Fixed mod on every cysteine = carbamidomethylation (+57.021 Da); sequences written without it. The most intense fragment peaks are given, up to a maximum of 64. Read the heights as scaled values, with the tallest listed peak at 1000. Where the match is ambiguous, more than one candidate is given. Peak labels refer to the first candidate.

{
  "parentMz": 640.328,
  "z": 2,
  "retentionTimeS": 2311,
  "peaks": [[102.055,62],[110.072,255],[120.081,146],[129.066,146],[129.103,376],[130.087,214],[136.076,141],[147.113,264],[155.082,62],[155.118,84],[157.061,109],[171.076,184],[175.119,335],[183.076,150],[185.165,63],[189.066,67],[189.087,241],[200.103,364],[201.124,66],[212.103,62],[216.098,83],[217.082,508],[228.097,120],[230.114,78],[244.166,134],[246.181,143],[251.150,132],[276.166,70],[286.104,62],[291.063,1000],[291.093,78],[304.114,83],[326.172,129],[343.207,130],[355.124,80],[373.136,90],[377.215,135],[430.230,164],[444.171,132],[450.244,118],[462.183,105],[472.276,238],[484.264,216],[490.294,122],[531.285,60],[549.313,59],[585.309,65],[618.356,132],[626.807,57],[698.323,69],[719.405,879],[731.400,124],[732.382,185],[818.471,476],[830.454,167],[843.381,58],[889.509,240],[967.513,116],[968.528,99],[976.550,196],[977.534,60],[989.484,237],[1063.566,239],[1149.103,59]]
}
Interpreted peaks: y1 175.119, y2 276.166, y3 377.215, y4 490.294, y5 618.356, y6 719.405, y7 818.471, y8 889.509, y9 976.550, y10 1063.566, b2 217.082, b3 304.114, b5 462.183, b3-H2O 286.104, b4-H2O 373.136, b5-H2O 444.171, a2 189.087
Assignment: TDSSAVTQLTTR 0.99
PTMs: none | Calculated monoisotopic mass: 1278.6416 Da | Explained intensity: 36% | Protein's organism: Mus musculus

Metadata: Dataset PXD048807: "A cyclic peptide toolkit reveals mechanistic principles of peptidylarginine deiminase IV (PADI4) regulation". This sample is of Mus musculus origin. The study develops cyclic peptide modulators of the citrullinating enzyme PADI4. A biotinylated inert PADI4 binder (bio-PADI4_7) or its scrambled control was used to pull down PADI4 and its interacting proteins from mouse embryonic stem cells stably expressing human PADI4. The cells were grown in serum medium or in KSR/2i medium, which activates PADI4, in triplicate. The protease used was trypsin. Instrument and fragmentation method: Q Exactive, HCD.